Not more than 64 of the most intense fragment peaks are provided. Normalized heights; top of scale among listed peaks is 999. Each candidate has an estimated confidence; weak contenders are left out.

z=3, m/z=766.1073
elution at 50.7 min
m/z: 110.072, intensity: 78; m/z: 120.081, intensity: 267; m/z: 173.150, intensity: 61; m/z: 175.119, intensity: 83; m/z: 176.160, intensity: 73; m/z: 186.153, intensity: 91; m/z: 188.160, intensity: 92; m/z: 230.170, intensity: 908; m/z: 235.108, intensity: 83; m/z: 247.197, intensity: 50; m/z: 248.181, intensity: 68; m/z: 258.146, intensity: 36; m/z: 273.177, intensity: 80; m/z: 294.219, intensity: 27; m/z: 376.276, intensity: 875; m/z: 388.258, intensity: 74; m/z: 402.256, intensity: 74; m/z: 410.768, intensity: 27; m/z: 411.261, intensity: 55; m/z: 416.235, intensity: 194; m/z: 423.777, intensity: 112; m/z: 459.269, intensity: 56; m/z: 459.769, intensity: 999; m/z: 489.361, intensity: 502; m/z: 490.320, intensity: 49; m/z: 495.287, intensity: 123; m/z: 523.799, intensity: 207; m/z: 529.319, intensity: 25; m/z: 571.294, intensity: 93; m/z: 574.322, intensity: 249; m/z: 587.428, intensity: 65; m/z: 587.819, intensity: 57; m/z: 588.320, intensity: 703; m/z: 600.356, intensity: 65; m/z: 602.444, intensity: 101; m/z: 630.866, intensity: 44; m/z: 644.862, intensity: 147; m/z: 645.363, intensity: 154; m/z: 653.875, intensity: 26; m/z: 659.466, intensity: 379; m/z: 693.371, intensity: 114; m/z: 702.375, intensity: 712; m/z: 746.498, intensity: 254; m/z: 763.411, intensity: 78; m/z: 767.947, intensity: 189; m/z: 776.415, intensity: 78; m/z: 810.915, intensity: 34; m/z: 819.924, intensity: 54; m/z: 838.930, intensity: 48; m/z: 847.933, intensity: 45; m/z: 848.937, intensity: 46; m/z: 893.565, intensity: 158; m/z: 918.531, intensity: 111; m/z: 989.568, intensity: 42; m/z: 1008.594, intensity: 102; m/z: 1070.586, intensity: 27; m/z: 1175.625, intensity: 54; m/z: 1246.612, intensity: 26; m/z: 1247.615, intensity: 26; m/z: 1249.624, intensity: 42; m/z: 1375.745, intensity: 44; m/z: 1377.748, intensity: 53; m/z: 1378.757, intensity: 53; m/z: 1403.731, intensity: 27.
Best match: (+229.16)-K(+229.16)SEDAGELDFSGLLK(+229.16)
Estimated confidence: firm
Modifications: a TMT 6/10/11-plex tag on the N-terminus, a TMT 6/10/11-plex tag on K1 and a TMT 6/10/11-plex tag on K15; Elemental formula: C94[13C]12H173N20[15N]3O32; Error: +3.0 ppm; Matched intensity: 75%; Backbone bonds with an ion: 13 of 14; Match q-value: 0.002; Order not shown by the fragments: S2-E3
What each peak is: immonium F at 120.08, tag ion at 230.17, int FS at 235.11, int SGL at 258.15, b1++ at 294.22, y1 at 376.28, b3++ at 402.26, b4++ at 459.77, y2 at 489.36, b5++ at 495.29, b6++ at 523.80, b1 at 587.43, b7++ at 588.32, y3 at 602.44, b8++ at 644.86, y10-H2O++ at 645.36, y4 at 659.47, b9-H2O++ at 693.37, b9++ at 702.38, y5 at 746.50, b11-NH3++ at 810.92, b12-H2O++ at 838.93, b12++ at 847.93, y6 at 893.57, b4 at 918.53, b5 at 989.57, y7 at 1008.59, b7 at 1175.63, a9 at 1375.75, b9 at 1403.73

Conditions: The specimen is from Mus musculus. Sample conditions: strain: C57BL/6 background; material: tibialis anterior muscle; health: mixed: healthy and Duchenne muscular dystrophy models; time: 80 weeks of age; multiplexed genotypes: wild type, mdx, mdx52 (3 mice each); fraction: IEF fraction 36. The enzyme used for digestion was trypsin. The instrument was Q Exactive, and the fragmentation method was HCD.